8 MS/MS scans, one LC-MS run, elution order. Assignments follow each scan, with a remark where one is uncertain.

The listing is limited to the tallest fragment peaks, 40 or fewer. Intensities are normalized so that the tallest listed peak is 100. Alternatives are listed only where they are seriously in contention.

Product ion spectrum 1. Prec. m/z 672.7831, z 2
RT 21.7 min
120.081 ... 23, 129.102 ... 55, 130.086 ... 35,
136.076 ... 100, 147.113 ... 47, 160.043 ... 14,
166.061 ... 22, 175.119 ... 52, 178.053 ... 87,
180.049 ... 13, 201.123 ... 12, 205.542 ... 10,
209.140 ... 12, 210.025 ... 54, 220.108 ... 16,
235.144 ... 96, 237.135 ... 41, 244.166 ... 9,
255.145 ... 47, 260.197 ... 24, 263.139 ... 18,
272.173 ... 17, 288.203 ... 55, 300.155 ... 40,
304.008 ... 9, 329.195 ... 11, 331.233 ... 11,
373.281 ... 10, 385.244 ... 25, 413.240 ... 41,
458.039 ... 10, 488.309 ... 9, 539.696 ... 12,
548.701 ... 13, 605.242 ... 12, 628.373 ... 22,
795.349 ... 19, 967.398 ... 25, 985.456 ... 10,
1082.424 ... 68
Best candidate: YVDGDC[Carbamidomethyl]TMDIR [0.99]
Modifications: carbamidomethylation on C6
Cleavages seen: 5 of 10
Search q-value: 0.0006
Protein's organism: Homo sapiens
Assigned peaks: 136.076 Imm-Y | 235.144 a2 | 1082.424 y9 | 288.203 y2 | 175.119 y1 | 967.398 y8 | 795.349 y6 | 263.139 b2

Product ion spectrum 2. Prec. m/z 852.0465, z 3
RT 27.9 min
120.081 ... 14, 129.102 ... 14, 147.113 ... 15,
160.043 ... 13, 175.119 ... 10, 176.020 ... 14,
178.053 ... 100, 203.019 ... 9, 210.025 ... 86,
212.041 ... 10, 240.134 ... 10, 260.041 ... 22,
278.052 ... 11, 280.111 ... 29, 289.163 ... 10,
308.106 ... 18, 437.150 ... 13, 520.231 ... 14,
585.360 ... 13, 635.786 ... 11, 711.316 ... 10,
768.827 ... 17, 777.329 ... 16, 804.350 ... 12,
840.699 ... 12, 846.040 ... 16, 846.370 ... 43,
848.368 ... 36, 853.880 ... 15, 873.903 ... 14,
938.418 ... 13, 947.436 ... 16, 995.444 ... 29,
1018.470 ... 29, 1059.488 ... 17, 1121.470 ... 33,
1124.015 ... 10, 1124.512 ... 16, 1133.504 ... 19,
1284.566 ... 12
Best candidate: C[Carbamidomethyl]FEKNEAIQAAHDAVAQEGQC[Carbamidomethyl]R with a sodium ion in place of a proton (+21.982 Da); the site is not settled [0.90]
Protein's organism: Homo sapiens
Assigned peaks: 846.370 p-NH3 3+ | 848.368 y7 | 995.444 y18 2+ | 1018.470 y9 | 280.111 a2 | 1133.504 y10 | 308.106 b2 | 1059.488 y19 2+ | 768.827 b13 2+ | 777.329 y6 | 1124.512 y20 2+ iso1 | 846.040 p-H2O 3+ | 947.436 y8 | 853.880 b15 2+ | 120.081 Imm-F | 520.231 y4 | 437.150 b3 | 938.418 y17 2+ | 1284.566 b11 | 804.350 b14 2+ | 635.786 y11 2+ | 1124.015 y20 2+ | 175.119 y1 | 711.316 b12 2+

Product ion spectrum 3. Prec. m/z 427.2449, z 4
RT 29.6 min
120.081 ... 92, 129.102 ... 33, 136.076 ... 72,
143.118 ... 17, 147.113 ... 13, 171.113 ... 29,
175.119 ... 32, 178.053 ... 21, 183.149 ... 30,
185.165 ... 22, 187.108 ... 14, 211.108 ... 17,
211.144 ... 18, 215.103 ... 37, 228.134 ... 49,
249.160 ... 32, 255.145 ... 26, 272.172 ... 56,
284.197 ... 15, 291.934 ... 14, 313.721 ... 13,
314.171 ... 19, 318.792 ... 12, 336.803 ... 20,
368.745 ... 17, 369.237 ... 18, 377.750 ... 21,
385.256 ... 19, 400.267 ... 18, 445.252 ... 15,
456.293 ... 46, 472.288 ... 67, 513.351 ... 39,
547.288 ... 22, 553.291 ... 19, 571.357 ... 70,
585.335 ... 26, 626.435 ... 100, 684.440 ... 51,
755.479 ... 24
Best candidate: ELQPPEASIAVVSIPR [0.90]
Modifications: none
Cleavages seen: 5 of 15
Assigned peaks: 571.357 y5 | 472.288 y4 | 272.172 y2 | 228.134 y4-NH3 2+ | 175.119 y1 | 255.145 y2-NH3 | 547.288 b5-H2O | 385.256 y3 | 284.197 int. IAV

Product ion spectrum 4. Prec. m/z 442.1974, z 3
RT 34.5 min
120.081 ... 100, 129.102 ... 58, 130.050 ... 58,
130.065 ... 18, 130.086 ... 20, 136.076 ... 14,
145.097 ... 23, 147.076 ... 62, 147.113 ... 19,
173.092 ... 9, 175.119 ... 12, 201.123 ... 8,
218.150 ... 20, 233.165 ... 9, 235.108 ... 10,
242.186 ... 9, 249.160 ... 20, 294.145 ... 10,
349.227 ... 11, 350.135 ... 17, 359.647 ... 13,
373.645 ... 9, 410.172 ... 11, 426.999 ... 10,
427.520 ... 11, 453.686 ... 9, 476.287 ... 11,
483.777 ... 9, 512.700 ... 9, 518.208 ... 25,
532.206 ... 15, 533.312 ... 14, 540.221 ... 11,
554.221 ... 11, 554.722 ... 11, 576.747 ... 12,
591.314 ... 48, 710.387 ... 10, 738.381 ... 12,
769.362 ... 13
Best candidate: TAVFGFETSEAK with a calcium ion in place of two protons (+37.947 Da) (unlocalised) [0.40]
Assigned peaks: 120.081 Imm-F | 129.102 y1-H2O | 518.208 y9-H2O 2+ | 145.097 a2 | 130.086 y1-NH3 | 218.150 y2 | 147.113 y1 | 576.747 y10 2+ | 173.092 b2 | 201.123 y2-NH3

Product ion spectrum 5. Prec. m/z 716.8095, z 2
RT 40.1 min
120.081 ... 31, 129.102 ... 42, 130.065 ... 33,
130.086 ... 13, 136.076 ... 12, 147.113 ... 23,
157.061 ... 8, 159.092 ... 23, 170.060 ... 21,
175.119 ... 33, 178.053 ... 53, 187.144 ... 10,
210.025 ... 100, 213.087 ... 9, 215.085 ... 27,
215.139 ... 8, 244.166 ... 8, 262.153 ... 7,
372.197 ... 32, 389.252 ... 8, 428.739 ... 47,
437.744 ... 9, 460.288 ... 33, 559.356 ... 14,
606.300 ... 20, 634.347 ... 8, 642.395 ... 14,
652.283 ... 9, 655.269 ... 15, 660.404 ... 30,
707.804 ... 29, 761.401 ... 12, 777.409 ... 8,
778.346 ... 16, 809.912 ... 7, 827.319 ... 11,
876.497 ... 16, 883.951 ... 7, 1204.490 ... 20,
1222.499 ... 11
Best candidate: EQFLDGDGWTSR, carrying a sodium ion in place of a proton (+21.982 Da) at an undetermined site [0.40]
Assigned peaks: 175.119 y1 | 120.081 Imm-F | 707.804 p-H2O 2+ | 159.092 Imm-W | 606.300 y5 | 778.346 y7 | 655.269 b5 | 827.319 b7 | 652.283 y11 2+ | 262.153 y2

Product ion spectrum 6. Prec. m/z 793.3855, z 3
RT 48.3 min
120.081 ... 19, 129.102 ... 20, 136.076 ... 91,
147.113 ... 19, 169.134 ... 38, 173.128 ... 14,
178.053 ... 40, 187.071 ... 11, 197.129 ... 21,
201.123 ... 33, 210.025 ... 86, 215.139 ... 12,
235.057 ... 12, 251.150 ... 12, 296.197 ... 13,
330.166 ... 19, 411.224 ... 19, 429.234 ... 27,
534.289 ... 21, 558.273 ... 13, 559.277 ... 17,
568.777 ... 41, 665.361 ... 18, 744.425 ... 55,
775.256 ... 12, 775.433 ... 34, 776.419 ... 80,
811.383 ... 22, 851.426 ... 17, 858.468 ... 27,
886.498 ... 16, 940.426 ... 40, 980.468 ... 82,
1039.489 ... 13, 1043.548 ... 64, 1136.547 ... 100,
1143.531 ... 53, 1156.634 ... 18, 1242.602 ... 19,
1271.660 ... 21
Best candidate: LHISDVEGEYVPVEGDEVTYK [0.99]
Modifications: none
Cleavages seen: 11 of 20
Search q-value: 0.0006
Protein's organism: Homo sapiens
Assigned peaks: 1136.547 y10 | 136.076 Imm-Y | 980.468 b9 | 1143.531 b10 | 568.777 y10 2+ | 940.426 y8 | 169.134 int. VP-CO | 201.123 int. IS | 811.383 y7 | 197.129 int. VP | 129.102 y1-H2O | 147.113 y1 | 1242.602 b11 | 330.166 int. EVT | 411.224 y3 | 665.361 b6 | 851.426 b8 | 173.128 int. IS-CO | 296.197 int. VPV | 1039.489 y9 | 251.150 b2 | 187.071 int. EG

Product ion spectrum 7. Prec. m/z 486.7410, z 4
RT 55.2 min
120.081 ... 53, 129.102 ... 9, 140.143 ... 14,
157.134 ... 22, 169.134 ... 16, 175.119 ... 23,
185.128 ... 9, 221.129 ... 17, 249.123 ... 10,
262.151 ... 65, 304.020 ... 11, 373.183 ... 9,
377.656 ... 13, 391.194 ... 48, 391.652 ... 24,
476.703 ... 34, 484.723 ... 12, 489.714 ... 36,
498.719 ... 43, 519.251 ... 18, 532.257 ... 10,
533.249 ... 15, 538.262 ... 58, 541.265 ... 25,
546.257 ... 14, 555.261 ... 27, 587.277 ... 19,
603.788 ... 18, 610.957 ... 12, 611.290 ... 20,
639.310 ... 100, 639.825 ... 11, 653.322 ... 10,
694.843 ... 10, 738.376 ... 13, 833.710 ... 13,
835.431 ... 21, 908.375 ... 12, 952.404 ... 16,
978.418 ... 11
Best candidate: LATQSNEITIPVTFESR + a calcium ion in place of two protons (+37.947 Da) (site open) [0.90]
Protein's organism: Homo sapiens
Assigned peaks: 639.310 y5 | 262.151 y2 | 538.262 y4 | 120.081 Imm-F | 391.194 y3 | 175.119 y1 | 157.134 a2 | 835.431 y7 | 221.129 int. TF-CO | 738.376 y6 | 978.418 b9-H2O | 249.123 int. TF | 185.128 b2 | 373.183 y3-H2O

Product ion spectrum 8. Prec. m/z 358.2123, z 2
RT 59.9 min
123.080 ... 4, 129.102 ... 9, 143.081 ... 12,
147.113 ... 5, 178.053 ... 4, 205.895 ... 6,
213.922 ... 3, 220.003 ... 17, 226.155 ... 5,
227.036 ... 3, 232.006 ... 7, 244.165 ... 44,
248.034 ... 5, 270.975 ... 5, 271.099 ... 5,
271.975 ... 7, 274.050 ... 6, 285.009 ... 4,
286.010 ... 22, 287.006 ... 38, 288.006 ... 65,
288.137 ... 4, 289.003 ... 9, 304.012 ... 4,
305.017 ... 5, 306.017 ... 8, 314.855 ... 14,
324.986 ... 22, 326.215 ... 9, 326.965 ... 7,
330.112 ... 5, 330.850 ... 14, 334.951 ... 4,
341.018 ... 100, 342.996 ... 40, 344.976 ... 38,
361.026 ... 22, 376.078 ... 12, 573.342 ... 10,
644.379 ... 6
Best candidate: AACLLPK [0.60]
Assigned peaks: 244.165 y2 | 143.081 b2 | 573.342 y5 | 129.102 y1-H2O | 644.379 y6 | 226.155 y2-H2O | 147.113 y1

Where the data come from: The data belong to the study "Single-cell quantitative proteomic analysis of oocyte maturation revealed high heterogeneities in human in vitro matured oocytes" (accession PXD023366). Sample origin: Homo sapiens. Recorded for this sample: material: oocyte (single cell); time: germinal vesicle stage; treatment: none (immature). Protease for the digest: trypsin. For these measurements the instrument was Q Exactive HF and fragmentation was done by HCD.